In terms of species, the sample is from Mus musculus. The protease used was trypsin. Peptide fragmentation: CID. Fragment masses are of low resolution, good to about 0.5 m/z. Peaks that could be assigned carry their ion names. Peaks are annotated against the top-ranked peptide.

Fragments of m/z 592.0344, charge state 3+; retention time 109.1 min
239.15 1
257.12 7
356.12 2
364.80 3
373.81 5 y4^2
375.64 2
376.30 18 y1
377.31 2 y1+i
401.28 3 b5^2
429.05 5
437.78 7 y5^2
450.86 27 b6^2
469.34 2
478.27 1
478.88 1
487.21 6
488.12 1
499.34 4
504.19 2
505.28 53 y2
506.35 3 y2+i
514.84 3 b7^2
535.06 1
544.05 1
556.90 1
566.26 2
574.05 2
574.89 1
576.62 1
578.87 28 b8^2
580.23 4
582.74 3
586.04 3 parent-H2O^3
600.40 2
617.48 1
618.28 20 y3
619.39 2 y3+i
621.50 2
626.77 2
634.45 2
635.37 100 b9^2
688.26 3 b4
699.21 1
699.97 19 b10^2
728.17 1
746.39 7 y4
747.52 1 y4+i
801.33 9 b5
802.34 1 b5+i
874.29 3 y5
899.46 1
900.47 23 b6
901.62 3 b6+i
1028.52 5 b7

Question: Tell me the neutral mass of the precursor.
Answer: By the relation M = (m/z − 1.00728) × 3, M is 1773.081 Da.

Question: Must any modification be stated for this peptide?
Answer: Yes, it carries a TMT 6/10/11-plex tag on the N-terminus and a TMT 6/10/11-plex tag on K11.

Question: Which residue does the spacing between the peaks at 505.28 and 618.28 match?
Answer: Taking the difference yields 113.00, in agreement with leucine or isoleucine (L/I), residue mass 113.08.

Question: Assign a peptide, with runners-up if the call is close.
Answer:
1. [+229.1629]-FTPILVQQLEK[+229.1629], 0.99

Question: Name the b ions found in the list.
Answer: b4, b5, b6, b7, b8, b9 and b10.

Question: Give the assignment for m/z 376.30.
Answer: mz=376.30; ion=y1; description=the last residue (K), charge 1+